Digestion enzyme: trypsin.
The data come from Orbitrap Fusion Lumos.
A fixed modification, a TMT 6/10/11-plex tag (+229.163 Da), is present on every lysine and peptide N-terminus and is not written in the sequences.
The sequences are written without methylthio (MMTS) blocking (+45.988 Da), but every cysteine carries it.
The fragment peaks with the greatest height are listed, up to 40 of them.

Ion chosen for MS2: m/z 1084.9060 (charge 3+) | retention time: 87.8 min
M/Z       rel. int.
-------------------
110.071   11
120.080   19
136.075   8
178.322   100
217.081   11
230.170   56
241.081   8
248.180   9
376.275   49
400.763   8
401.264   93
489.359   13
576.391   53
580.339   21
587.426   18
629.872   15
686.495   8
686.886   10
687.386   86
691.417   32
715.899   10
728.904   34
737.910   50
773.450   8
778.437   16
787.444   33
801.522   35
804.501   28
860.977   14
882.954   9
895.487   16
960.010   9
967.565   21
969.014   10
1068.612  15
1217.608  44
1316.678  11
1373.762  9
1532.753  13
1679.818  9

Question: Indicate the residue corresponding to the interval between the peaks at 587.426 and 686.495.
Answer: The spacing of 99.069 matches valine (V), whose residue mass is 99.068.

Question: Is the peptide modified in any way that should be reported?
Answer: Yes. To report: deamidation on N3.

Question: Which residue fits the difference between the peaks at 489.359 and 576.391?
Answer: Difference 87.032, in line with serine (S) (residue mass 87.032).

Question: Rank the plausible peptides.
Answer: KVN[Deamidated]AEGTVDTVFSEVCTYLDSLK
Est. probability: 99%

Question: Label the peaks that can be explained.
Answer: 376.275: y1; 489.359: y2; 576.391: y3; 691.417: y4; 804.501: y5; 967.565: y6; 1068.612: y7; 1217.608: y8; 1316.678: y9; 1532.753: y11; 1679.818: y12; 587.426: b1; 686.495: b2; 801.522: b3; 401.264: b3++; 580.339: b7++; 629.872: b8++; 1373.762: b9; 687.386: b9++; 737.910: b10++; 787.444: b11++; 860.977: b12++; 969.014: b14++; 728.904: b10-H2O++; 778.437: b11-H2O++; 895.487: b13-H2O++; 960.010: b14-H2O++; 217.081: internal-DT; 120.080: imm F; 136.075: imm Y; 230.170: whole tag